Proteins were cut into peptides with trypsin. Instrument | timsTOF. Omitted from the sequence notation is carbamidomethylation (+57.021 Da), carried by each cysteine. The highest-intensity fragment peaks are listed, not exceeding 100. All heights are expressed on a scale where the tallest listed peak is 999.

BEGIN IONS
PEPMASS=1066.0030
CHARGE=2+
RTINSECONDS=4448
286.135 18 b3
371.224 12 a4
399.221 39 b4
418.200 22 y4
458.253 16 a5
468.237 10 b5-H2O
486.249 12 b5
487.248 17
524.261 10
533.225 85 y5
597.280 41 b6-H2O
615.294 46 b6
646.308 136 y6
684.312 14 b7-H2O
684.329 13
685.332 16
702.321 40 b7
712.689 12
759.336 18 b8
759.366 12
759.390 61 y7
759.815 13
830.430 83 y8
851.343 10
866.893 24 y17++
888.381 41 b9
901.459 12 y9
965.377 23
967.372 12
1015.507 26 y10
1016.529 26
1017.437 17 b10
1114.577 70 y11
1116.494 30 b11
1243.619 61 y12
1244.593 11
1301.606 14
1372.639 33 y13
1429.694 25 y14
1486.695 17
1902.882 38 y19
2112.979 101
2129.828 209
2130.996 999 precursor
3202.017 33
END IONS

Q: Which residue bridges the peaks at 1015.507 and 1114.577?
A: That is a gap of 99.070, so it matches valine (V) (residue mass 99.068).

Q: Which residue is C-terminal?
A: Residue: arginine (R).

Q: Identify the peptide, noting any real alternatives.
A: DLGLSESGEEVNAAILDEGGR (prob. 99%)

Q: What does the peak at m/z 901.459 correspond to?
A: m/z 901.459 is y9: the last 9 residues (AAILDEGGR), charge 1+.